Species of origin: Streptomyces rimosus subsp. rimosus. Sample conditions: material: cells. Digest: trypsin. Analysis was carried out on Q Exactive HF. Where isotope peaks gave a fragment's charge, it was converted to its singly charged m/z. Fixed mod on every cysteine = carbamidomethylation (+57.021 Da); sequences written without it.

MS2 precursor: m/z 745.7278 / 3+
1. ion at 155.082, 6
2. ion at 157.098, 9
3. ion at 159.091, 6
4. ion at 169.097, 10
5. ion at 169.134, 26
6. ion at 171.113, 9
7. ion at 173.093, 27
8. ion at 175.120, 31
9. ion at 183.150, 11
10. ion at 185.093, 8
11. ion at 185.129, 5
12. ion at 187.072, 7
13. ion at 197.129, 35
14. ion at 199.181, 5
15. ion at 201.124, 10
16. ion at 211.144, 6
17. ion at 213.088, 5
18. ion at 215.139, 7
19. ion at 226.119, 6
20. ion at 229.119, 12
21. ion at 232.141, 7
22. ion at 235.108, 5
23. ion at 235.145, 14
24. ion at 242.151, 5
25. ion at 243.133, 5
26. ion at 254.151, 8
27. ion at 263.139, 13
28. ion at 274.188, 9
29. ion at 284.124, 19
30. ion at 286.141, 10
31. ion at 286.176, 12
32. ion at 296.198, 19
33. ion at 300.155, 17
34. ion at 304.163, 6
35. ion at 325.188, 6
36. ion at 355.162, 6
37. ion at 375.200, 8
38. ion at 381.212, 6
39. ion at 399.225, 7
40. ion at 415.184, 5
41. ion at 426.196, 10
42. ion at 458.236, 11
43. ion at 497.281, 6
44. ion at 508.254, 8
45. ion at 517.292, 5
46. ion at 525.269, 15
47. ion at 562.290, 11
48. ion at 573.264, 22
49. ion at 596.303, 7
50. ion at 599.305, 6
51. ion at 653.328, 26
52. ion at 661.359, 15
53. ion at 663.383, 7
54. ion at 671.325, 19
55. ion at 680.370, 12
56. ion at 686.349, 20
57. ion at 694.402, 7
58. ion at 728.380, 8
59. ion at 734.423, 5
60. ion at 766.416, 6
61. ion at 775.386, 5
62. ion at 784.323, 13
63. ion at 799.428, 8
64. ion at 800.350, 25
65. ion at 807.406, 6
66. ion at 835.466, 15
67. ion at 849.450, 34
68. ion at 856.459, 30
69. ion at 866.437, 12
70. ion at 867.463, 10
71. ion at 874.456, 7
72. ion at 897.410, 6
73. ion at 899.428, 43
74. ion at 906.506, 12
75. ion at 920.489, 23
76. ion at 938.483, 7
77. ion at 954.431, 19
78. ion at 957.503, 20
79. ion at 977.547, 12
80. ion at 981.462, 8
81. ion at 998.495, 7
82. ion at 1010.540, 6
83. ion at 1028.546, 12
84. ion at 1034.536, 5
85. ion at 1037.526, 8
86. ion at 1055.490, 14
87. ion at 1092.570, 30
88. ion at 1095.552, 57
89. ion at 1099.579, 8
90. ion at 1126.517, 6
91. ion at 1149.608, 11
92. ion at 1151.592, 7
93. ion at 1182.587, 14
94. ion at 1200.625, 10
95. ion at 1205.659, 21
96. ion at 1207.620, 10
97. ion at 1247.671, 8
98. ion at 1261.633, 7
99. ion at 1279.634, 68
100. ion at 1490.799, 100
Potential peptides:
  VYLGEVPVVPSPVVEYFEGR	0.99
Chemical formula: C106H159N23O30
Calculated monoisotopic mass: 2234.1623 Da
Matched intensity: 28%
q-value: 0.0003
Organism: Streptomyces rimosus
Measured neutral mass: 2234.162 Da
Stretches of unproven order: V1-Y2, L3-E5, P7-V9, V14-E15, F17-E18
Ions assigned:
175.120 y1
232.141 y2
508.254 y4
671.325 y5
899.428 y7
998.495 y8
1095.552 y9
1182.587 y10
1279.634 y11
263.139 b2
562.290 b5
661.359 b6
981.462 y8-NH3
1261.633 y11-H2O
235.145 a2
286.141 int(GEV)
296.198 int(VPV)
300.155 int(LGE)
381.212 int(VPSP)
399.225 int(LGEV)